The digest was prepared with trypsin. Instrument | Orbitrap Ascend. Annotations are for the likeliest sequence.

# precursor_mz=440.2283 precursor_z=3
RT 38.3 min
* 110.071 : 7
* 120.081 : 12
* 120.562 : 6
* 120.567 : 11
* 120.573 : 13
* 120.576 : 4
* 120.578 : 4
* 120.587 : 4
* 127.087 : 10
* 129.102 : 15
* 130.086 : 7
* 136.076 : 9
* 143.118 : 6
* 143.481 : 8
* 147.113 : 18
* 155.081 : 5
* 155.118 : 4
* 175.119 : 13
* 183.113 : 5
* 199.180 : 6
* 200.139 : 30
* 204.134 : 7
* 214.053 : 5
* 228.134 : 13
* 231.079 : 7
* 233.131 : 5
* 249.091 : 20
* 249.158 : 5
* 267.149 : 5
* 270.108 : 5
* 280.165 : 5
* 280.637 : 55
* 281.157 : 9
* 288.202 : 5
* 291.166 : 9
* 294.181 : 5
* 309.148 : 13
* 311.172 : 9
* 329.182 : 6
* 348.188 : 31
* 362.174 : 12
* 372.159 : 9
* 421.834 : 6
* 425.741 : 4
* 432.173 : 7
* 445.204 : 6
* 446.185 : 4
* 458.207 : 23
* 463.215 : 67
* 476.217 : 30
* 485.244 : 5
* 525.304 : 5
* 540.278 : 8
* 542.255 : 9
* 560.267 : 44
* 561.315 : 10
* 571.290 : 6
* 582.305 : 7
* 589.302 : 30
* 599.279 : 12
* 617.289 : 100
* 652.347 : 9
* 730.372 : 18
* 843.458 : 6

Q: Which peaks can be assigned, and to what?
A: 147.113: y(1), 204.134: y(2), 291.166: y(3), 348.188: y(4), 463.215: y(5), 560.267: y(6), 280.637: y(6)++, 617.289: y(7), 309.148: y(7)++, 730.372: y(8), 843.458: y(9), 228.134: b(2), 329.182: b(3), 476.217: b(4), 589.302: b(5), 129.102: y(1)-H2O, 130.086: y(1)-NH3, 445.204: y(5)-H2O, 446.185: y(5)-NH3, 542.255: y(6)-H2O, 599.279: y(7)-H2O, 311.172: b(3)-H2O, 458.207: b(4)-H2O, 525.304: b(5)-CH4SO, 571.290: b(5)-H2O, 200.139: a(2), 127.087: int(GP-CO), 155.081: int(GP), 231.079: int(TM[+15.9949]-H2O), 249.091: int(TM[+15.9949]), 270.108: int(GPN[+0.9840]), 362.174: int(LTM[+15.9949])

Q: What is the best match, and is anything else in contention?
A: NLTM[+15.9949]ILGPN[+0.9840]GSGK
Certainty: very strong